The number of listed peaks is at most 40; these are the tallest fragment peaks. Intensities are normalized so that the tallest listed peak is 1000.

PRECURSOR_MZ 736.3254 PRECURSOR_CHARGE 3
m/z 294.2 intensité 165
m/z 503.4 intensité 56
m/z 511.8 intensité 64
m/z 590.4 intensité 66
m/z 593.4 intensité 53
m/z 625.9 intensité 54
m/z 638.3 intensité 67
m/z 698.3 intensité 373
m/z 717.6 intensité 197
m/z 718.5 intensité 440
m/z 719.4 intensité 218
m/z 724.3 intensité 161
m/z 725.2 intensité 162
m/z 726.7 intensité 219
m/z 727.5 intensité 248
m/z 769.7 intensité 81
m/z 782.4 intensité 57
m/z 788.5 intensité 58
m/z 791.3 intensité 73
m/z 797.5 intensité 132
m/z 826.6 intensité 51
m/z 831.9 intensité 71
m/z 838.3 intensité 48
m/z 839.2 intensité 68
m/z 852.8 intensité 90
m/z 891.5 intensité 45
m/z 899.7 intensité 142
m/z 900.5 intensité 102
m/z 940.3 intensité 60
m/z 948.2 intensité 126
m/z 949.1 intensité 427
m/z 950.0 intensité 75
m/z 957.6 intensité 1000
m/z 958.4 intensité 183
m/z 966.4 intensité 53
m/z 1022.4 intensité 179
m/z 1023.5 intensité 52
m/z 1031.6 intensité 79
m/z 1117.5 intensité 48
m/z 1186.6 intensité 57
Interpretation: N[Deamidated]GNMNHKPQYPHSYEDFK - likely; else NGNMN[Deamidated]HKPQYPHSYEDFK - unlikely; else NGN[Deamidated]MNHKPQYPHSYEDFK - unlikely
Localization is not certain.
Peak identities, taking the likeliest candidate: y2 294.2, y17(3+) 698.3, y12(2+) 769.7, y6 788.5, b7 797.5, y13(2+) 838.3, b15(2+) 899.7, b16-H2O(2+) 948.2, b16(2+) 957.6, y8 or b9 1022.4

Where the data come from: Source organism: Arabidopsis thaliana. Cleaved with trypsin. Instrument = LTQ Orbitrap Velos. Fragments were measured at unit resolution, so match them within 0.5 m/z.